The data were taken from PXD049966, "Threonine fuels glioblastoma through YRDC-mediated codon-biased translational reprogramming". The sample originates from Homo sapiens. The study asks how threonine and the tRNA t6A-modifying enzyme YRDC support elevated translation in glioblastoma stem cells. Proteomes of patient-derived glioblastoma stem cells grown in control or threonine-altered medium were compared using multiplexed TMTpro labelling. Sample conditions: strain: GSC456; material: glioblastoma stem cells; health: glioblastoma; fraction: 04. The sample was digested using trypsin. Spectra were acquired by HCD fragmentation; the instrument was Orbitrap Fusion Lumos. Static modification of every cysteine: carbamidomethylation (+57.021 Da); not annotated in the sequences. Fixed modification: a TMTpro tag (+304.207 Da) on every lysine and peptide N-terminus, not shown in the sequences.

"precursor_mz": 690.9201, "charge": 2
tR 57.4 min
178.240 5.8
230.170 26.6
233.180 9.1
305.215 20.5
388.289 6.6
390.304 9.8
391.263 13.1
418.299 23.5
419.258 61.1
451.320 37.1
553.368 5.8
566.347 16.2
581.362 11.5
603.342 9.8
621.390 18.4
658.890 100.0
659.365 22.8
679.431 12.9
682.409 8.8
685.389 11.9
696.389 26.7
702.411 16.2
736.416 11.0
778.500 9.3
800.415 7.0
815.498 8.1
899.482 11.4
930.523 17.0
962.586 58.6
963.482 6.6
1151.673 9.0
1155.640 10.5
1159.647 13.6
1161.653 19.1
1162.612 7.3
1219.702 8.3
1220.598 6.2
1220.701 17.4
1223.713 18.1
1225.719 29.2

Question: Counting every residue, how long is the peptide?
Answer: Its length is 7 residues.

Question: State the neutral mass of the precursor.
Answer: Neutral mass = 2 × (m/z − 1.00728) = 1379.826 Da.

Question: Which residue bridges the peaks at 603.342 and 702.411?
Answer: They sit 99.069 apart, and that matches valine (V) (residue mass 99.068).

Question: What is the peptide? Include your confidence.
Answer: NPSVIDK
Certainty: 99%
Next best: none close

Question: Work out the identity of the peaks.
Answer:
b(1): 419.258
y(6): 962.586
y(1): 451.320
intact tag: 305.215
b(6): 930.523
b(4): 702.411
y(2): 566.347
a(1): 391.263
y(3): 679.431
b(4)-17: 685.389
b(3): 603.342
y(4): 778.500
p-17(2+): 682.409
b(5): 815.498

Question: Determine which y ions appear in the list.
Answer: y1, y2, y3, y4 and y6.

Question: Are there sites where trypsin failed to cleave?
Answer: Missed sites: 0.